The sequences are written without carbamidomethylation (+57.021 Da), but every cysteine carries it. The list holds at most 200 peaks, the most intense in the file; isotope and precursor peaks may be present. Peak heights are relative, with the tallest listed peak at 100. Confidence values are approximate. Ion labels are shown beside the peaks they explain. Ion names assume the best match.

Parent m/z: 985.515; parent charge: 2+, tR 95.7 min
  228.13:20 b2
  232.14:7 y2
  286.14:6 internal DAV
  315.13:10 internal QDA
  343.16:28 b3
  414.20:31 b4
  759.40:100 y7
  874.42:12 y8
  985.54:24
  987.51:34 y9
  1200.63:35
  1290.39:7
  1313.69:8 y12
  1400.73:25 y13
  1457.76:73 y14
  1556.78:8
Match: VQDAVGSINVLDPTSELGR, 99%
Elemental formula: C83H140N24O31
Calculated mass: 1969.0116 Da

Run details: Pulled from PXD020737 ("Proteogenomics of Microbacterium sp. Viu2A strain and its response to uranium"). Taxon: Microbacterium sp. Digestion was done with trypsin. Instrument for these spectra: Q Exactive HF.